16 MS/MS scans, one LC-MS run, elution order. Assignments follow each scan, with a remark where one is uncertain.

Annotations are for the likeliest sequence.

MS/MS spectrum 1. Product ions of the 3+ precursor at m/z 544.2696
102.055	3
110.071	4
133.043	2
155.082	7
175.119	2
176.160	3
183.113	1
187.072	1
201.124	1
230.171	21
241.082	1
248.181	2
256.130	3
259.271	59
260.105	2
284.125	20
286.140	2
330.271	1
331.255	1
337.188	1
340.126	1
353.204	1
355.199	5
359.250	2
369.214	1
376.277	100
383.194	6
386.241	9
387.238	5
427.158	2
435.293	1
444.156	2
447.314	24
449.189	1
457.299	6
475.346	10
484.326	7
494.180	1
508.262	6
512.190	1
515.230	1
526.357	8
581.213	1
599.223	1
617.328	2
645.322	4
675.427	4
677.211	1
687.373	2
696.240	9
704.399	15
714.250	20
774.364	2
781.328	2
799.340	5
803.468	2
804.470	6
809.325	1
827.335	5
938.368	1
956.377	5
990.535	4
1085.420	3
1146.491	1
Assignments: no assignments
Interpretation: unidentified

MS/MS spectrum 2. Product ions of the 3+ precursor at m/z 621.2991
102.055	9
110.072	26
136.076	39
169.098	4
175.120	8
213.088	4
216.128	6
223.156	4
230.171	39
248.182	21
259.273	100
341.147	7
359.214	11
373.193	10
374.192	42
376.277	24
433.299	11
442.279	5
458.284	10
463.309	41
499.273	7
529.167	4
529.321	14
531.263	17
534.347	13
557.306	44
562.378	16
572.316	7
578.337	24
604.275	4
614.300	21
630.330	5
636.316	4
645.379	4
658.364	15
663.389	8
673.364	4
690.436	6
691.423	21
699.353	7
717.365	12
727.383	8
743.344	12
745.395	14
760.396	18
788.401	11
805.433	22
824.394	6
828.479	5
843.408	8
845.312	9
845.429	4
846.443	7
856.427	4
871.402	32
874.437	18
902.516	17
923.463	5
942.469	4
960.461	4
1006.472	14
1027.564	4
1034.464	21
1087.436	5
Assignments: 175.120 -> y_1, 636.316 -> y_5, 824.394 -> y_7, 359.214 -> b_1, 458.284 -> b_2, 529.321 -> b_3, 658.364 -> b_4, 745.395 -> b_5, 874.437 -> b_6, 572.316 -> y_5-CH4SO, 673.364 -> y_6-CH4SO, 760.396 -> y_7-CH4SO, 923.463 -> y_8-CH4SO, 727.383 -> b_5-H2O, 856.427 -> b_6-H2O, 846.443 -> a_6, 102.055 -> imm E, 136.076 -> imm Y, 230.171 -> cleaved tag
Interpretation: [+229.1629]-EVAESEYSTSM[+15.9949]INR with an M+1 precursor, highly likely
Protein: Glutaminase 2 (glsA2, O07637) | Location: 157-170 | Protein's organism: Bacillus subtilis | Residues whose order the peaks leave open: S8-T9, S10-N13

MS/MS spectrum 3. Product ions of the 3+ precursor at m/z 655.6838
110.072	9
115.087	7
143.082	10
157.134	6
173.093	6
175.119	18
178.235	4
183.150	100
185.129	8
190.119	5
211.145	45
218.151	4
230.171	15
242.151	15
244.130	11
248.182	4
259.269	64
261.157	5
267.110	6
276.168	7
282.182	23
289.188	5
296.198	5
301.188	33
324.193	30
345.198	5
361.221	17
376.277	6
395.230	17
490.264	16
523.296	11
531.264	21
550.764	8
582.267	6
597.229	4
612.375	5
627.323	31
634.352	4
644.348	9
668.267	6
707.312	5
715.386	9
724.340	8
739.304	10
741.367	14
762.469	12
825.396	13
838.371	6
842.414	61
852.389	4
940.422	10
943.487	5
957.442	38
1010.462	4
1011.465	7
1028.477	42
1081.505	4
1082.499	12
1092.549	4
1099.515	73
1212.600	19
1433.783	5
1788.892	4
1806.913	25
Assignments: 175.119 -> y_1, 276.168 -> y_2, 762.469 -> y_4, 1433.783 -> y_11, 345.198 -> b_1, 531.264 -> b_3, 644.348 -> b_4, 715.386 -> b_5, 230.171 -> cleaved tag
Interpretation: [+229.1629]-DADIATAEADK[+229.1629]ETR with an M+1 precursor, more likely than not

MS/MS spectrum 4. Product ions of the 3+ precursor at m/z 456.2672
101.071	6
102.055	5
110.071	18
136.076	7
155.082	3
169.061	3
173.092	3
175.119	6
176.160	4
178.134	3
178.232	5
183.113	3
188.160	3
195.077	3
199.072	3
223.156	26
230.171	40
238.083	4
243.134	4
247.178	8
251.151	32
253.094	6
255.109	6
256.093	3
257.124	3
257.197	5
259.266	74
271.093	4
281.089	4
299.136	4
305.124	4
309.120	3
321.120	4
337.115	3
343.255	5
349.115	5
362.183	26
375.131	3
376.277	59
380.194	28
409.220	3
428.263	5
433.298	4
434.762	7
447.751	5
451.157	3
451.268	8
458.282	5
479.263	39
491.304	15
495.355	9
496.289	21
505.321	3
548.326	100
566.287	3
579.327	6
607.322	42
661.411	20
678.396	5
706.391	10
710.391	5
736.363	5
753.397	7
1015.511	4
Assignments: 376.277 -> y_1, 491.304 -> y_2, 548.326 -> y_3, 661.411 -> y_4, 251.151 -> b_2, 380.194 -> b_3, 479.263 -> b_4, 607.322 -> b_5, 706.391 -> b_6, 362.183 -> b_3-H2O, 223.156 -> a_2, 451.268 -> a_4, 579.327 -> a_5, 678.396 -> a_6, 243.134 -> internal IE, 101.071 -> imm Q, 102.055 -> imm E, 110.071 -> imm H, 230.171 -> cleaved tag
Interpretation: HIEVQVIGDK[+229.1629], almost certain
Precursor mass error: -1.6 ppm | Protein: Pyruvate carboxylase (pyc, Q9KWU4) | Location: 213-222 | Protein's organism: Bacillus subtilis | Residues whose order the peaks leave open: H1-I2

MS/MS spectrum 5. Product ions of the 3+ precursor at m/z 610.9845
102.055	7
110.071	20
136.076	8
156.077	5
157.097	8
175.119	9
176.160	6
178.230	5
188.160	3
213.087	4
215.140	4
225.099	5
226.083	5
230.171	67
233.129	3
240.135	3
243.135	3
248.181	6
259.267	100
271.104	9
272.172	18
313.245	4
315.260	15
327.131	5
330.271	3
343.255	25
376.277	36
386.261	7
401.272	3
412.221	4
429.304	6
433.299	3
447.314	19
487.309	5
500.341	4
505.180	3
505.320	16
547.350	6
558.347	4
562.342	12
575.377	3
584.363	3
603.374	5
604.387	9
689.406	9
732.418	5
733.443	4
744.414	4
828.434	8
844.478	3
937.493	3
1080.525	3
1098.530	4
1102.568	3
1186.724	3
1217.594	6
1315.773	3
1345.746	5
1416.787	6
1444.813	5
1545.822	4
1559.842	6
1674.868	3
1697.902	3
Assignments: 271.104 -> y_2, 1098.530 -> y_7, 343.255 -> b_1, 603.374 -> b_3, 732.418 -> b_4, 1186.724 -> b_6, 1315.773 -> b_7, 1444.813 -> b_8, 1559.842 -> b_9, 1080.525 -> y_7-H2O, 315.260 -> a_1, 575.377 -> a_3, 102.055 -> imm E, 110.071 -> imm H, 136.076 -> imm Y, 230.171 -> cleaved tag
Interpretation: [+229.1629]-IPYEPK[+229.1629]EEN[+0.9840]HD with an M+1 precursor, more likely than not

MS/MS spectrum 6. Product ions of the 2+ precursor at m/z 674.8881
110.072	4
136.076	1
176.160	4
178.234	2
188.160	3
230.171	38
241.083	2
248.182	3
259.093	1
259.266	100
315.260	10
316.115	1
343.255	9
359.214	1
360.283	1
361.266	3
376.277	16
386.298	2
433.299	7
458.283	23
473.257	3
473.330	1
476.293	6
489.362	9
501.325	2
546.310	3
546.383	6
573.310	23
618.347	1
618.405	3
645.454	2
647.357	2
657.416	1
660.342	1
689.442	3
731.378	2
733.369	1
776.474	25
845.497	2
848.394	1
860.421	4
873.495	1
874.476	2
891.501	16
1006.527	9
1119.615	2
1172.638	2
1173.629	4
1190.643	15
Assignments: 376.277 -> y_1, 489.362 -> y_2, 618.405 -> y_3, 689.442 -> y_4, 776.474 -> y_5, 891.501 -> y_6, 1006.527 -> y_7, 343.255 -> b_1, 458.283 -> b_2, 573.310 -> b_3, 660.342 -> b_4, 731.378 -> b_5, 860.421 -> b_6, 873.495 -> y_6-H2O, 874.476 -> y_6-NH3, 315.260 -> a_1, 230.171 -> cleaved tag
Interpretation: [+229.1629]-IN[+0.9840]N[+0.9840]SAELK[+229.1629], almost certain
Precursor mass error: -2.6 ppm | Protein: General stress protein 26 (ydaG, P80238) | Location: 88-95 | Protein's organism: Bacillus subtilis | Residues whose order the peaks leave open: none

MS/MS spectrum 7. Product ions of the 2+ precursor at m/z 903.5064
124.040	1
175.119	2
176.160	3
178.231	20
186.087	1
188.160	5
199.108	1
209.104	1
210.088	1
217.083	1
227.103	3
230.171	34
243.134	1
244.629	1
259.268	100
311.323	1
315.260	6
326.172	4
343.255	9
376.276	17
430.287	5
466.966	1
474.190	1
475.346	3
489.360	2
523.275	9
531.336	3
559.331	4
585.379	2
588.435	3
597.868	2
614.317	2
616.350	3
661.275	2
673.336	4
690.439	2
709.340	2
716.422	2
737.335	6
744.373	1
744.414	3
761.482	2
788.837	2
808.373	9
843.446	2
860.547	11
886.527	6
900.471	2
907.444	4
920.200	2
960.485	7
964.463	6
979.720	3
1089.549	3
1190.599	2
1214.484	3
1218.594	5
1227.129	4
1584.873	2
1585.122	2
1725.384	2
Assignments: 376.276 -> y_1, 475.346 -> y_2, 588.435 -> y_3, 343.255 -> b_1, 430.287 -> b_2, 559.331 -> b_3, 616.350 -> b_4, 744.414 -> b_5, 960.485 -> b_7, 315.260 -> a_1, 531.336 -> a_3, 230.171 -> cleaved tag
Interpretation: [+229.1629]-LSEGQTDQELVK[+229.1629] with an M+1 precursor, almost certain
Protein: Transcription-repair-coupling factor (mfd, P37474) | Location: 274-285 | Protein's organism: Bacillus subtilis | Residues whose order the peaks leave open: T6-D7, Q8-E9

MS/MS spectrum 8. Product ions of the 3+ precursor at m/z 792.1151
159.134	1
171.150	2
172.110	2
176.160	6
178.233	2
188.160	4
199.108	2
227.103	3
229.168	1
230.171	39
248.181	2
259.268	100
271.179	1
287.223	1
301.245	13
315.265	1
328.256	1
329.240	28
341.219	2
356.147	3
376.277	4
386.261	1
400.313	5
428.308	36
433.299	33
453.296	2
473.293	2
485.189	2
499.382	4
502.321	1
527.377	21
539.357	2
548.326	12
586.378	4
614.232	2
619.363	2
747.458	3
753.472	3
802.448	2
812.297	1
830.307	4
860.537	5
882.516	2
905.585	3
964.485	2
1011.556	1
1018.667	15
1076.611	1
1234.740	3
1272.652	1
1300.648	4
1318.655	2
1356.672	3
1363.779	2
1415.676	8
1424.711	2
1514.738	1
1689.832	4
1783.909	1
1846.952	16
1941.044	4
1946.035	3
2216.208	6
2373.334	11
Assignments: 376.277 -> y_1, 433.299 -> y_2, 548.326 -> y_3, 905.585 -> y_4, 453.296 -> y_4 2+, 1018.667 -> y_5, 1234.740 -> y_7, 1363.779 -> y_8, 329.240 -> b_1, 428.308 -> b_2, 527.377 -> b_3, 753.472 -> b_5, 882.516 -> b_6, 1011.556 -> b_7, 1356.672 -> b_10, 301.245 -> a_1, 400.313 -> a_2, 499.382 -> a_3, 199.108 -> internal PE-CO, 227.103 -> internal PE, 356.147 -> internal PEE, 473.293 -> internal K[+229.1629]N[+0.9840], 485.189 -> internal PEEE, 586.378 -> internal DIK[+229.1629], 614.232 -> internal PEEEE, 230.171 -> cleaved tag
Interpretation: [+229.1629]-VVVPEEEETDIK[+229.1629]N[+0.9840]GK[+229.1629], almost certain
Precursor mass error: -0.5 ppm | Protein: Transcription termination/antitermination protein NusG (nusG, Q06795) | Location: 38-52 | Protein's organism: Bacillus subtilis | Residues whose order the peaks leave open: P4-E5, T9-D10

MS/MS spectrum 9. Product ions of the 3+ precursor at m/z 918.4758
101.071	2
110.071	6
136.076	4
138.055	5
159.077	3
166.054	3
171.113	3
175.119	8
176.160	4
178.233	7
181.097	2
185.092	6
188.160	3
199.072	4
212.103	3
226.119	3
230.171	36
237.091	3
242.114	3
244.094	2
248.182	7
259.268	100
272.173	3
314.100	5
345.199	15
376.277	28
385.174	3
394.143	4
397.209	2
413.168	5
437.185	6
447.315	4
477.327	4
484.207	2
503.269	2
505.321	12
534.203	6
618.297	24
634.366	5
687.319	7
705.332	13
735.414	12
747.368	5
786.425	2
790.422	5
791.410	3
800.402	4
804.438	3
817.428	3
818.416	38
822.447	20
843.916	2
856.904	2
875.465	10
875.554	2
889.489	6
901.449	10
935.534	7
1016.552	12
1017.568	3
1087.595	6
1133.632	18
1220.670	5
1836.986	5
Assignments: 376.277 -> y_1, 505.321 -> y_2, 634.366 -> y_3, 735.414 -> y_4, 822.447 -> y_5, 935.534 -> y_6, 1133.632 -> y_8, 1220.670 -> y_9, 345.199 -> b_1, 503.269 -> b_3, 618.297 -> b_4, 705.332 -> b_5, 818.416 -> b_6, 1016.552 -> b_8, 1087.595 -> b_9, 804.438 -> y_5-H2O, 687.319 -> b_5-H2O, 800.402 -> b_6-H2O, 790.422 -> a_6, 159.077 -> internal GT, 171.113 -> internal VA, 185.092 -> internal SP, 230.171 -> cleaved tag
Interpretation: [+229.1629]-N[+0.9840]GTDSLVVAGTTGESPTLSTEEK[+229.1629] with an M+1 precursor, highly likely
Protein: 4-hydroxy-tetrahydrodipicolinate synthase (dapA, Q04796) | Location: 35-57 | Protein's organism: Bacillus subtilis | Residues whose order the peaks leave open: G2-T3, G10-E14, P16-T17

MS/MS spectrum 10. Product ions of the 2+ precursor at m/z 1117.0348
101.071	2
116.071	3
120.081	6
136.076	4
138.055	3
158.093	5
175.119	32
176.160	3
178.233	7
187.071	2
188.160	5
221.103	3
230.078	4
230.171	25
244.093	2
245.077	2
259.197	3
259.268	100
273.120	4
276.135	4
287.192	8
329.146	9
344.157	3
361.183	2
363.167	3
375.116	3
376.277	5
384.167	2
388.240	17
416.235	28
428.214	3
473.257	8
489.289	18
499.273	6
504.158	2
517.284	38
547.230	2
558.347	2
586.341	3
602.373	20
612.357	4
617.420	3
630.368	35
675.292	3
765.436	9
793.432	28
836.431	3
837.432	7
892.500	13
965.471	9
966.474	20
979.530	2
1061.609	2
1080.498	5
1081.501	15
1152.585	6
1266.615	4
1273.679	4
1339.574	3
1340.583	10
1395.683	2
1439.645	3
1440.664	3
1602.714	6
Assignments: 175.119 -> y_1, 361.183 -> y_3, 836.431 -> y_7, 965.471 -> y_8, 1080.498 -> y_9, 1339.574 -> y_12, 287.192 -> b_1, 416.235 -> b_2, 517.284 -> b_3, 630.368 -> b_4, 793.432 -> b_5, 892.500 -> b_6, 979.530 -> b_7, 1266.615 -> b_10, 158.093 -> y_1-NH3, 273.120 -> y_2-NH3, 344.157 -> y_3-NH3, 499.273 -> b_3-H2O, 612.357 -> b_4-H2O, 259.197 -> a_1, 388.240 -> a_2, 489.289 -> a_3, 602.373 -> a_4, 765.436 -> a_5, 187.071 -> internal AD, 245.077 -> internal DE, 276.135 -> internal FQ, 363.167 -> internal SFQ, 375.116 -> internal SGDD, 428.214 -> internal QIAD, 101.071 -> imm Q, 120.081 -> imm F, 136.076 -> imm Y, 230.171 -> cleaved tag, 837.432 -> y_7 isotope, 966.474 -> y_8 isotope, 1081.501 -> y_9 isotope, 1340.583 -> y_12 isotope
Interpretation: [+229.1629]-GETIYVSGDDESFQIADR with an M+2 precursor, almost certain
Protein: PhoH-like protein (phoH, P46343) | Location: 44-61 | Protein's organism: Bacillus subtilis | Residues whose order the peaks leave open: G8-D9, S12-I15, A16-D17

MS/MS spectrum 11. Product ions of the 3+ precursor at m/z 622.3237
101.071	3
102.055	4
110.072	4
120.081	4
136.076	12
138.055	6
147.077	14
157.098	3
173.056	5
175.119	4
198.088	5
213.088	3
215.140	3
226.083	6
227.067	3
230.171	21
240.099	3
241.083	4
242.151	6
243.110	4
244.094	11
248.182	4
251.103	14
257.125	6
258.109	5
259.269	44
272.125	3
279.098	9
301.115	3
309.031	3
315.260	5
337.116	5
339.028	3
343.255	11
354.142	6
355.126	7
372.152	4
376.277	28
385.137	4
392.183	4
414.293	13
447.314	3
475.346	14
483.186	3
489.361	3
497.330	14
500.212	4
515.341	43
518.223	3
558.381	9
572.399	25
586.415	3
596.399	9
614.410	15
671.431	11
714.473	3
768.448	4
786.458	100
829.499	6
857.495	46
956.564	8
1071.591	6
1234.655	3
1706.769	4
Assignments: 147.077 -> y_1, 343.255 -> b_1, 414.293 -> b_2, 515.341 -> b_3, 614.410 -> b_4, 671.431 -> b_5, 786.458 -> b_6, 857.495 -> b_7, 956.564 -> b_8, 1071.591 -> b_9, 1234.655 -> b_10, 257.125 -> y_2-H2O, 258.109 -> y_2-NH3, 372.152 -> y_3-NH3, 500.212 -> y_4-NH3, 497.330 -> b_3-H2O, 596.399 -> b_4-H2O, 768.448 -> b_6-H2O, 315.260 -> a_1, 586.415 -> a_4, 829.499 -> a_7, 157.098 -> internal VG, 173.056 -> internal GD, 242.151 -> internal IQ, 243.110 -> internal QN, 244.094 -> internal GDA, 251.103 -> internal N[+0.9840]Y-CO, 272.125 -> internal VGD, 279.098 -> internal N[+0.9840]Y, 392.183 -> internal N[+0.9840]YI, 101.071 -> imm Q, 136.076 -> imm Y, 230.171 -> cleaved tag
Interpretation: [+229.1629]-IATVGDAVN[+0.9840]YIQNQQ with an M+1 precursor, less likely or [+229.1629]-IATVGDAVN[+0.9840]YIQN[+0.9840]QQ, less likely or [+229.1629]-IATVGDAVN[+0.9840]YIQ[+0.9840]NQQ, less likely
Protein: Acyl carrier protein (acpA, P80643) | Location: 63-77 | Protein's organism: Bacillus subtilis

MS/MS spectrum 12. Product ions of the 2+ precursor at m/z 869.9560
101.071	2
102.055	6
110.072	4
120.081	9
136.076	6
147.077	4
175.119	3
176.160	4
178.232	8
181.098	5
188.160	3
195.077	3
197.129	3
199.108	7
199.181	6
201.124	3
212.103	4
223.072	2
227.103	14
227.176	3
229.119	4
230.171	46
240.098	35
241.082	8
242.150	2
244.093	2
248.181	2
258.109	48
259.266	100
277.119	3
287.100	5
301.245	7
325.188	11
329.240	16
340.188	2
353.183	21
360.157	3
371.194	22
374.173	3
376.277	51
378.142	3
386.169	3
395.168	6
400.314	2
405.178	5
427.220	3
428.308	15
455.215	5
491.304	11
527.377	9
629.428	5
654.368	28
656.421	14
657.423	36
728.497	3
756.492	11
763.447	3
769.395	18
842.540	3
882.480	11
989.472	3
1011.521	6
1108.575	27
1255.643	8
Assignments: 376.277 -> y_1, 491.304 -> y_2, 654.368 -> y_3, 769.395 -> y_4, 882.480 -> y_5, 1011.521 -> y_6, 1108.575 -> y_7, 1255.643 -> y_8, 258.109 -> b_2, 371.194 -> b_3, 240.098 -> b_2-H2O, 241.082 -> b_2-NH3, 353.183 -> b_3-H2O, 102.055 -> a_1, 199.108 -> internal PE-CO, 199.181 -> internal LI-CO, 201.124 -> internal ID-CO, 227.103 -> internal PE, 227.176 -> internal LI, 229.119 -> internal ID, 242.150 -> internal QL, 340.188 -> internal PEI, 374.173 -> internal FPE, 455.215 -> internal PEID, 101.071 -> imm Q, 120.081 -> imm F, 136.076 -> imm Y, 230.171 -> cleaved tag
Interpretation: EQLIFPEIDYDK[+229.1629], almost certain
Precursor mass error: -3.1 ppm | Protein: Large ribosomal subunit protein uL5 (rplE, P12877) | Location: 134-145 | Protein's organism: Bacillus subtilis | Residues whose order the peaks leave open: E1-Q2

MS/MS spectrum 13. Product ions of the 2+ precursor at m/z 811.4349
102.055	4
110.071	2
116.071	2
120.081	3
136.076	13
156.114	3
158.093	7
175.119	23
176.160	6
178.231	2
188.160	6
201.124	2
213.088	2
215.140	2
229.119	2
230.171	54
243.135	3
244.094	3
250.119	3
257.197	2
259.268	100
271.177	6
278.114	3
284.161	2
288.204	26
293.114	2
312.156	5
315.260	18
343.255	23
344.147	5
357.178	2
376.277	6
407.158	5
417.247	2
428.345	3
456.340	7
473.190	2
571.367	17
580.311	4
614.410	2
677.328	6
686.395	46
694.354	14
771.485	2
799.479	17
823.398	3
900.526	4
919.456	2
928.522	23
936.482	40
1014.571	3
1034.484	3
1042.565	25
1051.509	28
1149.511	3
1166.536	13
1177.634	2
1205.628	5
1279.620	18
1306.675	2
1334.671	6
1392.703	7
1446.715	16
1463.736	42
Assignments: 175.119 -> y_1, 288.204 -> y_2, 417.247 -> y_3, 580.311 -> y_4, 694.354 -> y_5, 823.398 -> y_6, 936.482 -> y_7, 1051.509 -> y_8, 1166.536 -> y_9, 1279.620 -> y_10, 343.255 -> b_1, 456.340 -> b_2, 571.367 -> b_3, 686.395 -> b_4, 799.479 -> b_5, 928.522 -> b_6, 1042.565 -> b_7, 1205.628 -> b_8, 1334.671 -> b_9, 158.093 -> y_1-NH3, 271.177 -> y_2-NH3, 677.328 -> y_5-NH3, 919.456 -> y_7-NH3, 1034.484 -> y_8-NH3, 1149.511 -> y_9-NH3, 315.260 -> a_1, 428.345 -> a_2, 771.485 -> a_5, 900.526 -> a_6, 1014.571 -> a_7, 1177.634 -> a_8, 1306.675 -> a_9, 201.124 -> internal IN[+0.9840]-CO, 215.140 -> internal LE-CO, 229.119 -> internal IN[+0.9840], 243.135 -> internal LE, 244.094 -> internal EN, 250.119 -> internal NY-CO, 278.114 -> internal NY, 293.114 -> internal YE, 344.147 -> internal IN[+0.9840]D, 357.178 -> internal LEN, 407.158 -> internal ENY, 473.190 -> internal N[+0.9840]DLE, 102.055 -> imm E, 136.076 -> imm Y, 230.171 -> cleaved tag
Interpretation: [+229.1629]-LIN[+0.9840]DLENYELR, almost certain
Precursor mass error: -0.6 ppm | Protein: Probable NADH-dependent butanol dehydrogenase 1 (yugJ, O05239) | Location: 231-241 | Protein's organism: Bacillus subtilis | Residues whose order the peaks leave open: none

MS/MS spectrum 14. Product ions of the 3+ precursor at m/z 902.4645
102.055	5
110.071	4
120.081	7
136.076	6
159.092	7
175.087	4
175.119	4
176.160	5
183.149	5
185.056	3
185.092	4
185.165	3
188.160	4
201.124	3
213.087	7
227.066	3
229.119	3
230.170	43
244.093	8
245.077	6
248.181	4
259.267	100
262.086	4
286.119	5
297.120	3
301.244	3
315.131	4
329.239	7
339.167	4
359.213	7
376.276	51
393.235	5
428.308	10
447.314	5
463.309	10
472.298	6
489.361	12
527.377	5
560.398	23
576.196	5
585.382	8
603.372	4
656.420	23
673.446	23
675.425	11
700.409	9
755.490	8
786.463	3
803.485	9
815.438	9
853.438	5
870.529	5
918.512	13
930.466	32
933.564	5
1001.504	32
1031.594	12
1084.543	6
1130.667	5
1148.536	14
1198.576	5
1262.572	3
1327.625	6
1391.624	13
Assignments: 376.276 -> y_1, 489.361 -> y_2, 560.398 -> y_3, 675.425 -> y_4, 803.485 -> y_5, 918.512 -> y_6, 1031.594 -> y_7, 1130.667 -> y_8, 359.213 -> b_1, 472.298 -> b_2, 585.382 -> b_3, 700.409 -> b_4, 815.438 -> b_5, 930.466 -> b_6, 1001.504 -> b_7, 1148.536 -> b_8, 1262.572 -> b_9, 1391.624 -> b_10, 786.463 -> y_5-NH3, 1084.543 -> b_8-CH4SO, 1198.576 -> b_9-CH4SO, 1327.625 -> b_10-CH4SO, 201.124 -> internal LN[+0.9840]-CO, 229.119 -> internal LN[+0.9840], 244.093 -> internal NE, 262.086 -> internal M[+15.9949]N, 297.120 -> internal NEA-H2O, 315.131 -> internal NEA, 102.055 -> imm E, 230.170 -> cleaved tag
Interpretation: [+229.1629]-ELLN[+0.9840]DDAM[+15.9949]NEALVIDQDAIK[+229.1629], almost certain
Precursor mass error: -6.1 ppm | Protein: Spore germination protein GerD (gerD, P16450) | Location: 53-72 | Protein's organism: Bacillus subtilis | Residues whose order the peaks leave open: A11-L12

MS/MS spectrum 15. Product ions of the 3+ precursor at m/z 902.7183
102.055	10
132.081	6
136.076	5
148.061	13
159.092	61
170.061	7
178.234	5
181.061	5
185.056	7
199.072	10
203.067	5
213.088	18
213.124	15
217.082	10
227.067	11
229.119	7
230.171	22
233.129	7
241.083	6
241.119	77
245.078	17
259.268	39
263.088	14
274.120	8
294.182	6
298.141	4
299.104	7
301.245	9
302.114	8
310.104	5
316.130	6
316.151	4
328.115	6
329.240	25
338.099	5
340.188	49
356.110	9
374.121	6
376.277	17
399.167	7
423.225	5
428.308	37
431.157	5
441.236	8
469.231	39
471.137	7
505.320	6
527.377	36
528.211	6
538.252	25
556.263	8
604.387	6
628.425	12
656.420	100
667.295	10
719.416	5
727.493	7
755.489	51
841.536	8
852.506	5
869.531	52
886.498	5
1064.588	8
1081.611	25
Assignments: 148.061 -> y_1, 263.088 -> y_2, 329.240 -> b_1, 428.308 -> b_2, 527.377 -> b_3, 656.420 -> b_4, 755.489 -> b_5, 869.531 -> b_6, 1081.611 -> b_8, 245.078 -> y_2-H2O, 374.121 -> y_3-H2O, 852.506 -> b_6-NH3, 1064.588 -> b_8-NH3, 301.245 -> a_1, 628.425 -> a_4, 727.493 -> a_5, 841.536 -> a_6, 213.088 -> internal PD, 229.119 -> internal VE, 274.120 -> internal DW-CO, 302.114 -> internal DW, 316.130 -> internal WE, 399.167 -> internal PDW, 431.157 -> internal DWE, 528.211 -> internal PDWE, 102.055 -> imm E, 159.092 -> imm W, 230.171 -> cleaved tag
Interpretation: [+229.1629]-VVVEVNPDWEEDDEEDWEDE, highly likely
Precursor mass error: -0.5 ppm | Protein: Spore coat protein E (cotE, P14016) | Location: 143-162 | Protein's organism: Bacillus subtilis | Residues whose order the peaks leave open: P7-D8, W9-E18

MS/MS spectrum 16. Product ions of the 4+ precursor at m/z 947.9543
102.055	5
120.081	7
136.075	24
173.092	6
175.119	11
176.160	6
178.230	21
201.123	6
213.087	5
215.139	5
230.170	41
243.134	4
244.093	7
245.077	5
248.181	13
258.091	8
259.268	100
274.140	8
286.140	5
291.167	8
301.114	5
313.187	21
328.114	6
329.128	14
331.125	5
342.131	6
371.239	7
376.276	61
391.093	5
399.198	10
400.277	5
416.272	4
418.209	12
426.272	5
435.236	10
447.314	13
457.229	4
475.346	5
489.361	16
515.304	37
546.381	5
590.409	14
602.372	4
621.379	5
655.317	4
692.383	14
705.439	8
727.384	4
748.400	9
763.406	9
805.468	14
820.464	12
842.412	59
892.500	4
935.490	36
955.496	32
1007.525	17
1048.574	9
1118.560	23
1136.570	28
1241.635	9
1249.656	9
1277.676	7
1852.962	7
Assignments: 376.276 -> y_1, 489.361 -> y_2, 590.409 -> y_3, 705.439 -> y_4, 820.464 -> y_5, 935.490 -> y_6, 1048.574 -> y_7, 1277.676 -> y_10, 400.277 -> b_2, 515.304 -> b_3, 727.384 -> b_5, 842.412 -> b_6, 955.496 -> b_7, 1118.560 -> b_8, 313.187 -> internal ALGA, 328.114 -> internal DPD, 329.128 -> internal APC[+57.0215], 331.125 -> internal SQD, 391.093 -> internal DC[+57.0215]D, 136.075 -> imm Y, 230.170 -> cleaved tag
Interpretation: [+229.1629]-AVDPDDIYSQDC[+57.0215]DIYAPC[+57.0215]ALGATIN[+0.9840]DDTIK[+229.1629], highly likely
Precursor mass error: +0.8 ppm | Protein: Leucine dehydrogenase (yqiT, P54531) | Location: 220-249 | Protein's organism: Bacillus subtilis | Residues whose order the peaks leave open: A1-V2, P4-D5, S9-L20, G21-T23

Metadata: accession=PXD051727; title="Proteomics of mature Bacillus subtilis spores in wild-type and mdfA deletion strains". The sample under study is from Bacillus subtilis PY79. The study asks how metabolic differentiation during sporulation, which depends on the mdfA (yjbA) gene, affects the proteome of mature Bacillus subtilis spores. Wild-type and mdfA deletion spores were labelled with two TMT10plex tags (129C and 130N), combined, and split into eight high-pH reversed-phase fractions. Recorded for this sample: strain: PY79; material: mature spores; extract: high pH reversed-phase peptide fraction; fraction: 1. Proteins were digested with trypsin. Measured on Orbitrap Fusion.